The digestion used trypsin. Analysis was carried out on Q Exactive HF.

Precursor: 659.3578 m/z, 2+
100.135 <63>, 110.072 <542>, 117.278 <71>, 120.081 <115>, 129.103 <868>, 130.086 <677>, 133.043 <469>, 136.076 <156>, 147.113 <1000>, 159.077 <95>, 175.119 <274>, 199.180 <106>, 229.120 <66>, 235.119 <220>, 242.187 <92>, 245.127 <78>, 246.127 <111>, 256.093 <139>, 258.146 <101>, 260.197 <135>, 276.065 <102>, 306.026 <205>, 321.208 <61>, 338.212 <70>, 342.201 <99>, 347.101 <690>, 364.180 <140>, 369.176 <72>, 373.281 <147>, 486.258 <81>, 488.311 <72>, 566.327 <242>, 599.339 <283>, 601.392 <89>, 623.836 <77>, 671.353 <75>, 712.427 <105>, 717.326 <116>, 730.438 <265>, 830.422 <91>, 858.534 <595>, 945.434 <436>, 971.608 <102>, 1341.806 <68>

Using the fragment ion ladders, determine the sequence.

The precursor m/z of 659.3578 at charge 2+ translates to a neutral mass of 1316.701 Da.

From the C-terminus, the y series, with water plus one proton (19.018) as its origin:
y1 147.113: +128.095 = K
y2 260.197: +113.084 = L/I
y3 373.281: +113.084 = L/I
y4 488.311: +115.030 = D
y5 601.392: +113.081 = L/I
y6 730.438: +129.046 = E
y7 858.534: +128.096 = K
y8 971.608: +113.074 = L/I
Whole peptide (MH+) minus the last y ion: 346.10 = a gap that may be C(+57.02) + W (this step gives no order)

b series, read from the N-terminus, beginning at a proton (1.007):
b 347.101: +346.094 = a gap that may be C(+57.02) + W (this step gives no order)
b 717.326: +370.225 = a gap, not read here
b 830.422: +113.096 = L/I
b 945.434: +115.012 = D
Remaining mass between the last b ion and MH+ - H2O: 354.26 = a gap, not read here

What the steps support is <346.094>LKELDLLK; they leave the rest open. Read L as L or I.

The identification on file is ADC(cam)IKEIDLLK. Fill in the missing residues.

The gap of 346.094 is ADC(cam), calculated 346.095.
The peptide's calculated mass is 1316.701 Da.

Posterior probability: 0.99
Fragment annotation:
147.113  y1
129.103  y1-H2O
347.101  b3
130.086  y1-NH3
858.534  y7
133.043  immonium C(cam)
945.434  b8
730.438  y6
566.327  y9++
373.281  y3
260.197  y2
717.326  b6
712.427  y6-H2O
276.065  internal-DC(cam)
971.608  y8
258.146  internal-KE
342.201  internal-IDL
159.077  a2
242.187  y2-H2O
830.422  b7
601.392  y5
486.258  internal-KEID
623.836  y10++
488.311  y4
229.120  internal-ID